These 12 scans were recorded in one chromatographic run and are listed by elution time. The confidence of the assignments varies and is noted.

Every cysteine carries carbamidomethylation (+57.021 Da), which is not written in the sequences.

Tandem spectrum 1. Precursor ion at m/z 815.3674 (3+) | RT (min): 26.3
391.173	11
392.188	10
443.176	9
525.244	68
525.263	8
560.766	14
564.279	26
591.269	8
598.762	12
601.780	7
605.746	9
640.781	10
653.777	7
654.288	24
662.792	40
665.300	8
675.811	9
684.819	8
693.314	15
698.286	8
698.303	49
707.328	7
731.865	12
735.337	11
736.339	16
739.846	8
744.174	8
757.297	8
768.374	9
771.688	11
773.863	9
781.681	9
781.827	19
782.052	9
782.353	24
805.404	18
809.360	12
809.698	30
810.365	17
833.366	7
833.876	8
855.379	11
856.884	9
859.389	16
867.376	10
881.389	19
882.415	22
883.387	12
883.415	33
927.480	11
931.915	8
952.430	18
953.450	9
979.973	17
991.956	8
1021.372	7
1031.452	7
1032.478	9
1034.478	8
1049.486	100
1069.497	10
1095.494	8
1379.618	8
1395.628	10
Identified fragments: y5+ (564.279) | y6+ (693.314) | y8+ (881.389) | y9+ (952.430) | y10+ (1049.486) | y10++ (525.244) | y11++ (560.766) | y13++ (675.811) | y16++ (855.379) | b7+ (735.337) | b8+ (882.415) | b12++ (662.792) | b13+ (1395.628) | b13++ (698.303) | b15++ (782.353) | y10-NH3+ (1032.478) | y20-NH3++ (1031.452) | b12-H2O++ (653.777) | b12-NH3++ (654.288) | b17-H2O++ (867.376) | b18-H2O++ (931.915) | parent-H2O+++ (809.360) | parent-NH3+++ (809.698) | internal PDTE (443.176)
Proposed sequence: EHVPSGQFPDTEAPATSETSNSR (highly likely)

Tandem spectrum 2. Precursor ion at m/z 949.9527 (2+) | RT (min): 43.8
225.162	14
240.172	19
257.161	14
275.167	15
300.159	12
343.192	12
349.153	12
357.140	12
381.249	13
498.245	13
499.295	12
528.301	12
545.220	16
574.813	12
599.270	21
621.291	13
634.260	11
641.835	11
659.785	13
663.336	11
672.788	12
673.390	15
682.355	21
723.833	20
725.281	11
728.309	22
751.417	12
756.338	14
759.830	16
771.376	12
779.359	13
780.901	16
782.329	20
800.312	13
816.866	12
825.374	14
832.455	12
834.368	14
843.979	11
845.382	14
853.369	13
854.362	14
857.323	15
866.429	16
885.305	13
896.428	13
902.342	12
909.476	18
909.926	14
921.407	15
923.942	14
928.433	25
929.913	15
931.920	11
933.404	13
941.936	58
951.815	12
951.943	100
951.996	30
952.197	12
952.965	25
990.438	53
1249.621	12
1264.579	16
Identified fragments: y2+ (275.167) | y6+ (782.329) | y7+ (853.369) | y8+ (990.438) | y12++ (759.830) | b4+ (381.249) | b6+ (682.355) | b8+ (909.476) | y2-H2O+ (257.161) | b7-NH3+ (779.359) | a3+ (240.172)
Proposed sequence: APVIWDNIHANDYDQK (highly likely)

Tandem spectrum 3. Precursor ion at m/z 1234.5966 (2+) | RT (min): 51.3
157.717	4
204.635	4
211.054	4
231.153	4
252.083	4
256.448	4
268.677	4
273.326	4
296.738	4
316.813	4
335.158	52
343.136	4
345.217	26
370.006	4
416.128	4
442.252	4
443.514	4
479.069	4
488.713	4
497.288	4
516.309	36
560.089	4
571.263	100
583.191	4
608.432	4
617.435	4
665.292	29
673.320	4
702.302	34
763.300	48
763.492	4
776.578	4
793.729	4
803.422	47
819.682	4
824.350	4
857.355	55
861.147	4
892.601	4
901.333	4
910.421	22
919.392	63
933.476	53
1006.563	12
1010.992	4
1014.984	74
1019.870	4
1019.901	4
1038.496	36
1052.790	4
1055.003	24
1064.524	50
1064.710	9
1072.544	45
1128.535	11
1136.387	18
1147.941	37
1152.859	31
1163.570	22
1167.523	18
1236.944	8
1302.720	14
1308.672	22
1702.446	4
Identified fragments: y7+ (803.422) | y21++ (1163.570) | b10+ (910.421) | b11+ (1038.496) | b12+ (1167.523) | y19-H2O++ (1055.003) | b8-NH3+ (665.292)
Proposed sequence: AAAQGPEGDIQEQELQSEELGLR (about even)

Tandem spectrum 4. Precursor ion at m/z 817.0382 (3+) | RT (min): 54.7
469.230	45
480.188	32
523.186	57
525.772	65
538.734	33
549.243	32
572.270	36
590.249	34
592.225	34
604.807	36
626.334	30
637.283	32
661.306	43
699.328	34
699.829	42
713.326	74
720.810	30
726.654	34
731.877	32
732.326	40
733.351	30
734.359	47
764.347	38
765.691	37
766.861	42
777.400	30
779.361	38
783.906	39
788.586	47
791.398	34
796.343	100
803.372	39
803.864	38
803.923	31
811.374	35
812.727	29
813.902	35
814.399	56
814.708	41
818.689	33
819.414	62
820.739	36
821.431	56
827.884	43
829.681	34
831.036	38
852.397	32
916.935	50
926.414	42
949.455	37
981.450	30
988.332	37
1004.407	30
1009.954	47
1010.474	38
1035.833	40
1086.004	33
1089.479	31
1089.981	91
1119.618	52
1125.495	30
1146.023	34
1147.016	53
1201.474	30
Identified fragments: y6+ (796.343) | y14++ (852.397) | y18++ (1089.479) | y18+++ (726.654) | y19++ (1146.023) | y19+++ (764.347) | b11++ (604.807) | b13++ (713.326) | b17-H2O++ (926.414) | parent-NH3+++ (811.374)
Proposed sequence: SALCGEQVHILGCEVSEEEFR (highly likely)

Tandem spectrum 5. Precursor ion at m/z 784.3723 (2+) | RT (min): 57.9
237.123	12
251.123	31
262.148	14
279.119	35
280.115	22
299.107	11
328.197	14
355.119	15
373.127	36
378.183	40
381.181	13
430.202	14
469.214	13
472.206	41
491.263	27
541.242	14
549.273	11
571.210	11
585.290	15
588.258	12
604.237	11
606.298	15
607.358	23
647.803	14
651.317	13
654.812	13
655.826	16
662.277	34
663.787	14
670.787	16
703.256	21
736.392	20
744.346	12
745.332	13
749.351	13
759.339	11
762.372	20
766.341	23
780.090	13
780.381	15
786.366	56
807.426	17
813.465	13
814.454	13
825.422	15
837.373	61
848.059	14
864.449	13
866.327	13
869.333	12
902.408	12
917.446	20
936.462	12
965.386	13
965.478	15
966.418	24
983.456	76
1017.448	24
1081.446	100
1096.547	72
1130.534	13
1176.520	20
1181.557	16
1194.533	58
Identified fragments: y5+ (607.358) | y6+ (736.392) | y8+ (983.456) | y9+ (1096.547) | b5+ (472.206) | b6+ (585.290)
Proposed sequence: EDAGVICSEFTALR (highly likely)

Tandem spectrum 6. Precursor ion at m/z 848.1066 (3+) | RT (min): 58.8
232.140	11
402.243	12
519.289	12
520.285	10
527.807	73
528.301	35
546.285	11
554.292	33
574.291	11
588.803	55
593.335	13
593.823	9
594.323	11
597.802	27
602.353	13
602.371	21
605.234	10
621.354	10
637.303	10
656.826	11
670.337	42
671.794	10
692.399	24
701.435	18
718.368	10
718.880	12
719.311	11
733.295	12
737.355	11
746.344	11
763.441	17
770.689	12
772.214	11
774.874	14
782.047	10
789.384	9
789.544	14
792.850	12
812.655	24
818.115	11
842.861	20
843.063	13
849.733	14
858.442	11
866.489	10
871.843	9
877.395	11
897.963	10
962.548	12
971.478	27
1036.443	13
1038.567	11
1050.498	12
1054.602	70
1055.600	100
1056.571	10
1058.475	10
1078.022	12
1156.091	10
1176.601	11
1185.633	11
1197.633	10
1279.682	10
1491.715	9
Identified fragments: y2+ (232.140) | y4+ (402.243) | y6+ (602.371) | y7+ (701.435) | y10+ (1054.602) | y10++ (527.807) | y11+ (1185.633) | y11++ (593.335) | y13++ (718.368) | b7+ (692.399) | b8+ (763.441) | b11++ (554.292) | b12++ (597.802) | b22++ (1156.091) | y10-NH3++ (519.289) | b12-H2O+ (1176.601) | b12-H2O++ (588.803) | b13-H2O++ (670.337)
Proposed sequence: HLSIAVAATDQSYMPQQVTVAVGR (highly likely)

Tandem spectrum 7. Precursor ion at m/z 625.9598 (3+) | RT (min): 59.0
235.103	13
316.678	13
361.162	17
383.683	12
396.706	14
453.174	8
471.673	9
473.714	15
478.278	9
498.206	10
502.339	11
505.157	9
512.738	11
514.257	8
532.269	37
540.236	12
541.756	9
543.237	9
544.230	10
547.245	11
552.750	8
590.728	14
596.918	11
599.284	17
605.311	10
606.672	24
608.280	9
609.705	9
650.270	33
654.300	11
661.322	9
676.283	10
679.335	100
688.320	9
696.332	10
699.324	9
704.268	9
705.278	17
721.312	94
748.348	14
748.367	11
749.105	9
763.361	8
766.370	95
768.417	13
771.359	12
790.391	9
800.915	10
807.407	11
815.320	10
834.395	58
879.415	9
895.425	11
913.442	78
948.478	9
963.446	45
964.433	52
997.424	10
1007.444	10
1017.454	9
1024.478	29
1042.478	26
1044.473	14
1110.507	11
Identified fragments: y4+ (532.269) | y5+ (679.335) | y6+ (766.370) | y6++ (383.683) | y7+ (913.442) | y8+ (1042.478) | b5+ (650.270) | b6+ (721.312) | b6++ (361.162) | b7+ (834.395) | b8+ (963.446) | b9+ (1110.507) | b10++ (599.284) | y4-H2O+ (514.257) | y5-H2O+ (661.322) | y6-H2O+ (748.367) | y7-H2O+ (895.425) | y8-H2O+ (1024.478) | y8-H2O++ (512.738) | b8-NH3++ (473.714) | b9-NH3++ (547.245)
Proposed sequence: YKDNEAIEFSFDLER (almost certain)

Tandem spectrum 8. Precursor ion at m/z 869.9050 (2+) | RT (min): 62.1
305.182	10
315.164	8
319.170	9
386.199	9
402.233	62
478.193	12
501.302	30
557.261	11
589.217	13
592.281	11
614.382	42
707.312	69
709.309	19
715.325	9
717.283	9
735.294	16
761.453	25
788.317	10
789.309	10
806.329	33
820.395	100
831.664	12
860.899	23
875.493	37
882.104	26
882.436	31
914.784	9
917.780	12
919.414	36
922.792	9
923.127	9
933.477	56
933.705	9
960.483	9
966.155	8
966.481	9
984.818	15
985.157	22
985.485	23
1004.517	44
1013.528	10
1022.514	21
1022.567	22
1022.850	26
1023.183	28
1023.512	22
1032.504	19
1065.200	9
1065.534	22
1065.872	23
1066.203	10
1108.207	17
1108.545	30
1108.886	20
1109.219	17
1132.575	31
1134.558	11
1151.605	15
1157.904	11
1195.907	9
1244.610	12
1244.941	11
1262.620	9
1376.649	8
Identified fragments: y3+ (319.170) | y5+ (592.281) | y6+ (707.312) | y7+ (820.395) | y8+ (933.477) | y9+ (1004.517) | y10+ (1132.575) | y12+ (1376.649) | b5+ (478.193) | b7+ (735.294) | b8+ (806.329) | b9+ (919.414) | b10+ (1032.504) | b7-H2O+ (717.283) | b8-H2O+ (788.317) | b8-NH3+ (789.309) | parent-H2O++ (860.899)
Proposed sequence: GFGTDEQAIIDCLGSR (almost certain)

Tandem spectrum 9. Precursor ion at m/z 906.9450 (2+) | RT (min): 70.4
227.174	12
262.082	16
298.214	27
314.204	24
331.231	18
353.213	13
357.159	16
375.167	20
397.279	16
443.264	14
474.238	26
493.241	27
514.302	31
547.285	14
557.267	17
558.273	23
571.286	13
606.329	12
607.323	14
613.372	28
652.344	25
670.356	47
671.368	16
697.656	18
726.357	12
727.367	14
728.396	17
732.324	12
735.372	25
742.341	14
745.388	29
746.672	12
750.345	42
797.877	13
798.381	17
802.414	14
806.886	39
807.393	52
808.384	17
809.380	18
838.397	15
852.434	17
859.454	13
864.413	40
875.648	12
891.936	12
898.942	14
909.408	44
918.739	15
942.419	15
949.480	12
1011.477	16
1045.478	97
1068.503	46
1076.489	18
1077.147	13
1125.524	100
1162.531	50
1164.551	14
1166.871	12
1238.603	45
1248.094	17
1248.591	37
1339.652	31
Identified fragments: y4+ (493.241) | y5+ (606.329) | y6+ (735.372) | y7+ (864.413) | y8+ (1011.477) | y9+ (1068.503) | y10+ (1125.524) | y11+ (1238.603) | y12+ (1339.652) | y13++ (750.345) | y14++ (806.886) | b3+ (314.204) | b4+ (474.238) | b7+ (745.388) | b8+ (802.414) | b9+ (949.480) | y14-H2O++ (797.877) | y14-NH3++ (798.381) | b5-H2O+ (557.267) | b6-H2O+ (670.356) | internal LCT-H2O (357.159) | internal LCT (375.167) | y14++ iso1 (807.393)
Proposed sequence: TVLCTLGGFEELQSMK (almost certain)

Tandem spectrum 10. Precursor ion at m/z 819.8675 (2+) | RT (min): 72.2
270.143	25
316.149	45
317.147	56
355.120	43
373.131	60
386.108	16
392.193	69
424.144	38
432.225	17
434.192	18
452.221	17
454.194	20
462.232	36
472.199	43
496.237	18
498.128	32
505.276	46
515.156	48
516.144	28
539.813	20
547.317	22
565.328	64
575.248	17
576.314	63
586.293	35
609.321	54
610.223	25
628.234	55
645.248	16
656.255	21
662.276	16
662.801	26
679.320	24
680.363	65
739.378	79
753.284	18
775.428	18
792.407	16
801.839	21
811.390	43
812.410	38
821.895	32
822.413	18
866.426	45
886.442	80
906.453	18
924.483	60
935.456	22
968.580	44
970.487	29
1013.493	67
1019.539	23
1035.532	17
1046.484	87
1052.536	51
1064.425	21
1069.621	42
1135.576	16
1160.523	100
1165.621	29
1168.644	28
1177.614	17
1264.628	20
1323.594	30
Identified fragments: y3+ (392.193) | y4+ (505.276) | y5+ (576.314) | y6+ (739.378) | y7+ (886.442) | y8+ (1046.484) | y9+ (1160.523) | y10+ (1323.594) | b3+ (316.149) | b6+ (753.284) | b5-H2O+ (575.248)
Proposed sequence: SDLYNCFYAIMNK (almost certain)

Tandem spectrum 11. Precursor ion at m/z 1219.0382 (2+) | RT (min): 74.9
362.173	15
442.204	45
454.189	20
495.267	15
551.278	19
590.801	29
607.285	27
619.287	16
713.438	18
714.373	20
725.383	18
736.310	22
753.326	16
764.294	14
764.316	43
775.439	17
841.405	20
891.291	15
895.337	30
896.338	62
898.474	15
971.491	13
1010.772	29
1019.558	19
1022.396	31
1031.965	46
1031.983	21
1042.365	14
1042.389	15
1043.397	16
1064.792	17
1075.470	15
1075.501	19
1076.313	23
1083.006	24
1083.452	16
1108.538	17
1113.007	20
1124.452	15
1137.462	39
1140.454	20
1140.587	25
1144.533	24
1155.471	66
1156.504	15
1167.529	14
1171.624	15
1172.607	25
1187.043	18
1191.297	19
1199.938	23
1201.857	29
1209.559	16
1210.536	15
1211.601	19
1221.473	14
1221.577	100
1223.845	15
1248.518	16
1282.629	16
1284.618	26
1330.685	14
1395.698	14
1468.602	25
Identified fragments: y7+ (841.405) | y12+ (1282.629) | y13+ (1395.698) | y18++ (1031.965) | y19++ (1075.470) | b7+ (764.316) | b8+ (895.337) | b9+ (1042.389) | b10+ (1155.471) | b13+ (1468.602) | y11-H2O+ (1167.529) | b5-H2O+ (454.189) | b10-H2O+ (1137.462) | parent-CH4SO++ (1187.043) | parent-NH3++ (1210.536) | b9+ iso1 (1043.397)
Proposed sequence: DTASPYEMM(+15.99)LPSEAGFAEYVGR (more likely than not) / DTASPYEM(+15.99)MLPSEAGFAEYVGR (less likely)

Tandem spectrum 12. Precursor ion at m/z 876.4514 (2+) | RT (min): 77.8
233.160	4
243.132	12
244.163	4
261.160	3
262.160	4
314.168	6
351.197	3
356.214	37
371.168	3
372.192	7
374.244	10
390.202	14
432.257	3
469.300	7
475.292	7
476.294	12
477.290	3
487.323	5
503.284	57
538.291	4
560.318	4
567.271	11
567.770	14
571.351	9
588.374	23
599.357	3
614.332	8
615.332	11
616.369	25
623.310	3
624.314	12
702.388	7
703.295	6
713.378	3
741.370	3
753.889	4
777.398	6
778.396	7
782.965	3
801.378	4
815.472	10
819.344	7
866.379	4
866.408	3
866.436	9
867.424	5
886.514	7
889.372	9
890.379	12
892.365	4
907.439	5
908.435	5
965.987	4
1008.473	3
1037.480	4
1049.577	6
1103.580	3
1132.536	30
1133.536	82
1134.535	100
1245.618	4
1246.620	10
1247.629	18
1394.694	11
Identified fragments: y3+ (432.257) | y4+ (560.318) | y6+ (702.388) | y7+ (815.472) | y8+ (886.514) | y9+ (1049.577) | b3+ (314.168) | b6+ (703.295) | y5-NH3+ (614.332) | parent-H2O++ (867.424)
Proposed sequence: EALMEEYAIAAQVWK (highly likely)

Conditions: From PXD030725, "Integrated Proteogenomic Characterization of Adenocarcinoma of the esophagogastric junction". The sample derives from Homo sapiens. The digest was prepared with trypsin. Spectra were acquired on autoflex.